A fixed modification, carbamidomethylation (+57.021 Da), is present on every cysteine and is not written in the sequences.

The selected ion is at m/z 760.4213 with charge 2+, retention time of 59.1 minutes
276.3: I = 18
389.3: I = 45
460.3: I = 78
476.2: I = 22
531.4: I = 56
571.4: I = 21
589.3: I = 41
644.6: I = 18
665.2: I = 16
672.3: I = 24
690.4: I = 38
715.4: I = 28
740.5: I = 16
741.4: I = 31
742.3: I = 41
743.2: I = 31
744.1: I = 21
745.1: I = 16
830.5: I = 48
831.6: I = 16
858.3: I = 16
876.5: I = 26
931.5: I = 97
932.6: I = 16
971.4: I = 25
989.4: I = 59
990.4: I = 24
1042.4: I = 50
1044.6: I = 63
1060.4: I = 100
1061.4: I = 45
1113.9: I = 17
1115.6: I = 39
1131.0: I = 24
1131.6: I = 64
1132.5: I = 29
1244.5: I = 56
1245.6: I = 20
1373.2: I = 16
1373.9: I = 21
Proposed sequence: GFSLALTDALAAIEK, near certain
Elemental formula: C69H114N16O22
Calculated mass: 1518.8294 Da
Precursor error: -0.9 ppm
Bonds covered: 10 of 14
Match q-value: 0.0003
Species: Trypanosoma brucei
Measured neutral mass: 1518.828 Da
Residues whose order the peaks leave open: G1-L4, E14-K15
Peaks accounted for: 276.3 y2 +EK; 389.3 y3 +I; 460.3 y4 +A; 531.4 y5 +A; 644.6 y6 +L; 715.4 y7 +A; 830.5 y8 +D; 931.5 y9 +T; 1044.6 y10 +L; 1115.6 y11 +A; 476.2 b5; 589.3 b6 +L; 690.4 b7 +T; 876.5 b9 +DA; 989.4 b10 +L; 1131.6 b12 +AA; 571.4 b6-H2O; 672.3 b7-H2O; 858.3 b9-H2O; 831.6 y8 isotope; 932.6 y9 isotope; 990.4 b10 isotope; 1132.5 b12 isotope

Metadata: The sample analysed here came from Trypanosoma brucei. Sample details: material: bloodstream-form cells, affinity-purified protein complexes; extract: tandem affinity purification eluate. Enzymatic digestion was performed using trypsin. These are CID spectra acquired on LTQ Orbitrap. Fragment masses are of low resolution, good to about 0.5 m/z.